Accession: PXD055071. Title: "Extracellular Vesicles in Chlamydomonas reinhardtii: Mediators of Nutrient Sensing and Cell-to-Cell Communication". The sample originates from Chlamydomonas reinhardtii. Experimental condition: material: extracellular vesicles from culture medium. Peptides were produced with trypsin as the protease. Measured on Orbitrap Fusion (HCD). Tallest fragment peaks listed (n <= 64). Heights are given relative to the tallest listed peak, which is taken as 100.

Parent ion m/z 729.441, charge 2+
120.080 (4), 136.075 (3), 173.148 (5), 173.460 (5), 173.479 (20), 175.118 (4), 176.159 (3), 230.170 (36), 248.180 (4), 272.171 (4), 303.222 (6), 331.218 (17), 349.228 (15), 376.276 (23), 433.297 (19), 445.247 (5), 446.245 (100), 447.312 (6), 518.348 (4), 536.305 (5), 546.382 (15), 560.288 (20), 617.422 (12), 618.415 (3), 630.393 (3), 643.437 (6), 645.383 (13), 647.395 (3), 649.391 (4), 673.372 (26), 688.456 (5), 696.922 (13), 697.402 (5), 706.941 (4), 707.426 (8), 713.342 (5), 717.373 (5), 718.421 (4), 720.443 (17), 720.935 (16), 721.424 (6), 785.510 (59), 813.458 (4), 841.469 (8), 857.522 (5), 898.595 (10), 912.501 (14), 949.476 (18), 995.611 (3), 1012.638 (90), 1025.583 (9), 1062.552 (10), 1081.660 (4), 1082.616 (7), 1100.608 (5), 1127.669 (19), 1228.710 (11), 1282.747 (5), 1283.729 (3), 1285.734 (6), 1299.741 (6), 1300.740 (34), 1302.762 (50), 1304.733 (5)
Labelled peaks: 230.170 = whole tag, 303.222 = a1, 331.218 = b1, 376.276 = y1, 433.297 = y2, 446.245 = b2, 546.382 = y3, 560.288 = b3, 617.422 = y4, 645.383 = a4, 673.372 = b4, 688.456 = y5, 720.443 = precursor-H2O^2+, 720.935 = precursor-NH3^2+, 785.510 = y6, 841.469 = b6, 898.595 = y7, 912.501 = b7, 995.611 = y8-NH3, 1012.638 = y8, 1025.583 = b8, 1082.616 = b9, 1127.669 = y9
First choice: (tmt)-TN(deam)NLPAALGK(tmt) (confident)
Elemental formula: C59[13C]8H114N14[15N]2O19 | Cleavages seen: 9 of 9 | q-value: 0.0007 | Order not fixed by the main ion series: none